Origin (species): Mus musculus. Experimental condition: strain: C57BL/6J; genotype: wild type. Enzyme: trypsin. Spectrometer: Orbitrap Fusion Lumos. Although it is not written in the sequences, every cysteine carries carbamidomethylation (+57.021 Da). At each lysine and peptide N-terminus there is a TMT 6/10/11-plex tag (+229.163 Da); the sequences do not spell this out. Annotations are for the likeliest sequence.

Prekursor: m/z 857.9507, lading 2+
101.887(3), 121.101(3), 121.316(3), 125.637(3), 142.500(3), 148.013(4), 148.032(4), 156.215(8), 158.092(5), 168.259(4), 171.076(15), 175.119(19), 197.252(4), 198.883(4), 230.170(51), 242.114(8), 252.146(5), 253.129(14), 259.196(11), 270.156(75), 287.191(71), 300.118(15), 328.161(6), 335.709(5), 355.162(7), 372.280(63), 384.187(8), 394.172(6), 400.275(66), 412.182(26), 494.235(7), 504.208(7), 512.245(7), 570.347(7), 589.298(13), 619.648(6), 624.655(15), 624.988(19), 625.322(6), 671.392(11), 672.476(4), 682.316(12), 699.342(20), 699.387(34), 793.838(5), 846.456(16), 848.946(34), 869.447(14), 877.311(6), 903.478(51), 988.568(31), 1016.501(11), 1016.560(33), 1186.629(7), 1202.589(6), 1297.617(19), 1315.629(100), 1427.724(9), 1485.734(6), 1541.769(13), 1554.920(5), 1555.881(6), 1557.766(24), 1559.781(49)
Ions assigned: 158.09 -> y1-NH3, 171.08 -> int(P[Oxidation]G), 175.12 -> y1, 230.17 -> cleaved tag, 242.11 -> int(GP[Oxidation]A), 259.20 -> a1, 270.16 -> y2-H2O, 287.19 -> b1, 300.12 -> int(P[Oxidation]GE), 328.16 -> y3-NH3, 355.16 -> int(P[Oxidation]GP[Oxidation]A), 372.28 -> a2, 400.28 -> b2, 412.18 -> int(P[Oxidation]GP[Oxidation]AG), 504.21 -> int(P[Oxidation]GEFG), 512.25 -> y5-NH3, 570.35 -> b4, 671.39 -> a5, 682.32 -> y7-NH3, 699.34 -> y7, 699.39 -> b5, 846.46 -> b6, 848.95 -> p-H2O++, 869.45 -> y9, 903.48 -> b7, 988.57 -> a8, 1016.56 -> b8, 1186.63 -> b10, 1202.59 -> y12, 1297.62 -> y13-H2O, 1315.63 -> y13, 1427.72 -> b13
Proposed peptide: GLP[Oxidation]GEFGLP[Oxidation]GP[Oxidation]AGP[Oxidation]R
Confidence: moderate, 75%
Not ruled out: something else (very weak, 25%)